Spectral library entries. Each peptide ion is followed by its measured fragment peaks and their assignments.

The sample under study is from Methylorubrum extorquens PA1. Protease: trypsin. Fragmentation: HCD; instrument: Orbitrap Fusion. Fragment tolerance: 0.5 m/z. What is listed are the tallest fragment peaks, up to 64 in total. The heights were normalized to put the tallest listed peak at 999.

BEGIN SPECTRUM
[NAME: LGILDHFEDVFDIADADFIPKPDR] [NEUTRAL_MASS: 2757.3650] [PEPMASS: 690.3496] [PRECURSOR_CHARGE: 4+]
   Product m/z         height     annotation
--------------------------------------------
       1139.71            207            b10
       1040.64            304             b9
        960.63             92
        928.30            102
        925.92            123
        879.77             95
        876.77            115
        825.48            156
        810.84            140          y14++
        783.78            111
        767.58            101
        758.70            148
        748.86             92
        738.06            173
        737.16            437          y13++
        725.52            349             y6
        702.05            168
        686.03            100 precursor-H2O++++
        684.62             89
        681.03            149
        679.34            387          y12++
        671.15            253
        664.53            115
        662.96            136
        644.58            108
        633.37            117
        623.50            261
        622.72            479          y11++
        621.13             88
        614.23            113
        613.32            390        y5 iso1
        612.29            999             y5
        595.55            119
        587.67            346          y10++
        585.65             94
        576.73            101
        562.83            142
        558.19            135
        556.45            294
        555.60            139
        549.37            155
        533.26            147
        530.14            166
        520.48            167
        494.92            136
        492.08            121
        488.26             95
        427.33            103
        409.10            145
        387.20            330             y3
        385.67             92
        374.96             88
        373.19            114
        333.08            102
        306.62            138
        304.02             99
        284.21            122             b3
        262.91            142
        215.09            106
        201.07            238
        175.12            174             y1
        158.91            128
        121.25             95
        120.22            616     immonium F
END SPECTRUM
Probability correct: 0.99

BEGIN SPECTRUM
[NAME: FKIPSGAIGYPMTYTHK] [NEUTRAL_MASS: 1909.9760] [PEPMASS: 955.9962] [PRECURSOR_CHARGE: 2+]
   Product m/z         height     annotation
--------------------------------------------
       1523.82            177       y14 iso1
       1522.83            916            y14
       1504.88             99
       1419.86             87
       1338.61            134            y12
       1132.38            258
       1131.74             90            b11
       1128.36             94
       1100.37            138
       1098.56            320        y9 iso1
       1097.49            465             y9
       1090.79             91
       1069.34             91
       1064.64             85
       1034.62            116            b10
       1013.29             99
        976.16            134
        947.38            200
        929.68             86
        919.04            115
        905.62             98
        882.59            114          y16++
        878.65            163        y7 iso1
        877.49            389             y7
        869.57             85
        862.24            147
        849.27            243
        836.11             87
        819.11            267
        800.50            106
        786.73            102
        762.03            590          y14++
        760.69            147
        711.50             93
        701.67            106
        693.26             92
        672.07            108
        646.39            141
        638.02            102
        622.79             94
        597.08             96
        584.77            197
        582.46            134
        574.26            131
        550.66            116
        530.03             92
        455.41             93
        454.10            207
        426.27            138
        399.10            111
        396.34            105
        389.29            999             b3
        385.19             98             y3
        372.40            176
        371.21            191         b3-H2O
        340.93            139
        337.16            105
        313.17            315
        276.17            647             b2
        270.21            249
        258.10            151         b2-H2O
        231.21            100
        129.18            359         y1-H2O
        112.11             93
END SPECTRUM
Probability correct: 0.99

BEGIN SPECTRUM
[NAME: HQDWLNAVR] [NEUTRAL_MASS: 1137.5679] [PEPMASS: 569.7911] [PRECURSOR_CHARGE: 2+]
   Product m/z         height     annotation
--------------------------------------------
       1088.52             47
       1012.77             43
       1002.53            194        y8 iso1
       1001.53            881             y8
        984.57            108    y8-H2O iso1
        983.58            157         y8-H2O
        966.54             46
        893.67             44
        874.63            236        y7 iso1
        873.61            918             y7
        866.39             56        b7 iso1
        865.44             82             b7
        856.66             66
        812.52             41
        795.53             53
        794.70             81
        792.68             47
        763.33             46
        759.58             99        y6 iso1
        758.56            608             y6
        680.33             82             b5
        657.99             43
        642.36             54
        572.49            142             y5
        567.10             78             b4
        561.11            262 precursor-H2O++
        557.42             49
        555.17             45
        553.11             91
        552.28            999
        538.90             53
        530.45             46
        519.20             57
        505.41             47
        501.24             61
        492.38            330       y8-H2O++
        477.35             46
        463.51             42
        459.31            218             y4
        455.40             53
        446.91             49
        439.31             59
        433.68             70
        406.24             47
        381.07            140             b3
        363.17             75         b3-H2O
        346.94             52
        346.03             56
        299.27             51
        266.09            387             b2
        260.97             42
        249.14            332         b2-NH3
        248.15            113         b2-H2O
        246.08             50
        229.08             62
        221.08             46
        201.11             75
        175.14            150             y1
        159.12             83     immonium W
        155.00            384
        138.07             80
        129.21             66
        111.24             49
        110.21            520
END SPECTRUM
Probability correct: 0.99

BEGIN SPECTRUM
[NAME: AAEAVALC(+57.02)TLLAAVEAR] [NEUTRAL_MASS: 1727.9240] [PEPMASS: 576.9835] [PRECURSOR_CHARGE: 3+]
   Product m/z         height     annotation
--------------------------------------------
        975.19            124
        843.82            109
        842.58            155             y8
        759.82            109
        730.47            257        y7 iso1
        729.43            469             y7
        724.84            128
        688.73            131
        685.09            102
        675.69            120
        650.59            112
        649.61            138
        646.59            119
        637.36            112
        629.79            166
        626.47            127             b7
        617.37            236        y6 iso1
        616.39            807             y6
        592.08            108
        572.12            118
        568.18            137
        565.32            112
        559.64            215
        546.48            263
        545.41            422             y5
        541.24            169
        531.27            146
        518.96            140
        518.20            123
        515.57            110
        513.24            180             b6
        475.53            126
        474.38            265             y4
        449.66            268
        446.49            139
        442.13            362             b5
        434.05            111
        427.18            101
        415.12            159
        406.11            109
        389.53            126
        377.36            103
        375.10            308             y3
        366.43            117
        356.07            108
        355.01            999
        343.34            165             b4
        315.28            151
        299.29            120
        272.18            105             b3
        246.12            390             y2
        199.14            122
        185.09            219
        175.15            105             y1
        173.20            134
        170.07            104
        157.04            111
        152.15            104
        143.17            358             b2
        136.12            116
        133.05            157
        129.27            127
        120.22            198
        112.25            121
END SPECTRUM
Probability correct: 0.99

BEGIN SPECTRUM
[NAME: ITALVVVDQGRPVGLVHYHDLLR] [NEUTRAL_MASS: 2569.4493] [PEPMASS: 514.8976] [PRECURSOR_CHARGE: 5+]
   Product m/z         height     annotation
--------------------------------------------
       1021.89            109
        939.59            113
        938.35            180          y16++
        922.68            118
        817.47            309
        816.57            369    y6 or y14++
        725.07            272
        708.71            104
        692.08            209
        680.49            131
        671.37            102
        659.94            283
        658.98            830         y17+++
        654.32            106        y5 iso1
        653.48            354             y5
        630.41            105
        626.85            161
        626.03            999
        623.73            131
        614.53            137
        588.18            278
        587.49            816         y15+++
        581.86            214
        579.98            108
        575.46            144
        574.65            172
        562.06            105
        557.30            110
        546.04            100
        545.23            155
        532.35            152
        531.37            322
        530.60            225
        517.47            141
        498.39            145             b5
        477.61            331           y7++
        457.01            130
        436.45            106
        412.46            106
        409.27            143
        399.20            120             b4
        385.71            152
        385.02            285
        368.10            111
        367.04            150
        353.49            110
        342.20            142
        341.22            141
        340.24            108
        286.10            199             b3
        284.06            119
        229.08            153
        228.08            106
        215.19             98             b2
        213.14            110
        199.20            142
        187.11            156             a2
        185.05            128
        175.09            167             y1
        173.16            174
        171.18            198
        143.15            149
        136.16            170     immonium Y
        110.17             98     immonium H
END SPECTRUM
Probability correct: 0.99